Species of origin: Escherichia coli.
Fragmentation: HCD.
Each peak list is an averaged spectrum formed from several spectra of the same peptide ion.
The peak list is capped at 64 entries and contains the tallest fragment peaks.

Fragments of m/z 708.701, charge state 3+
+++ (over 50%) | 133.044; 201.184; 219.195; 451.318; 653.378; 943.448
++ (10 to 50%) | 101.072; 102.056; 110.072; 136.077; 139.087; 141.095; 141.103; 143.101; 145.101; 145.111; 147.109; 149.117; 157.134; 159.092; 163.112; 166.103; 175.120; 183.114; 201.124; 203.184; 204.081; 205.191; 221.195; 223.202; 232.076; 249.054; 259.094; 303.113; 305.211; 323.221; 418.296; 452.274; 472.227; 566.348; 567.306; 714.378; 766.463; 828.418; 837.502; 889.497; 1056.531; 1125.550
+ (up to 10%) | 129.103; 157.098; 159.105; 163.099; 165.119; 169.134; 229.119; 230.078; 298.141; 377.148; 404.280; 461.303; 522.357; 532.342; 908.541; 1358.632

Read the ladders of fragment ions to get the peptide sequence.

Precursor m/z = 708.701, charge = 3+, neutral mass = 2123.081 Da.

Stepping through the y ions from the C-terminus, beginning from water plus a proton (19.018):
y1 451.318: +432.300 = K(+304.21)
y2 566.348: +115.030 = D
y3 653.378: +87.030 = S
y4 766.463: +113.085 = L/I
y5 837.502: +71.039 = A
y6 908.541: +71.039 = A
Beyond the last y ion, up to the whole peptide (MH+): 1215.55 = an unresolved gap

b ladder from the N-terminus, baseline proton = 1.007:
b1 452.274: +451.267 = F with the terminal +304.21
b2 567.306: +115.032 = D
b3 714.378: +147.072 = F
b4 828.418: +114.040 = N
b5 943.448: +115.030 = D
b6 1056.531: +113.083 = L/I
b? 1358.632: +302.101 = an unresolved gap

From b 1056.531, y 908.541 and the neutral mass: 160.02 = a gap (could be C + G, in either order)

From these steps alone: (itraq8)-FDFNDL{160.02}AALSDK(itraq8). Read L as L or I.

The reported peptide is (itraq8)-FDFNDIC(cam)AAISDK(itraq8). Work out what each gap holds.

C(cam) weighs 160.031, for the gap of 160.02.
Peptide mass: 2123.082 Da (calculated).

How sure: firm, 99%
Assigned peaks:
133.044 → Imm-C(cam)
303.113 → C(cam)AA internal
305.211 → tag ion
377.148 → DFN internal
451.318 → y_1+
452.274 → b_1+
566.348 → y_2+
567.306 → b_2+
653.378 → y_3+
714.378 → b_3+
766.463 → y_4+
828.418 → b_4+
837.502 → y_5+
908.541 → y_6+
943.448 → b_5+
1056.531 → b_6+
1358.632 → b_9+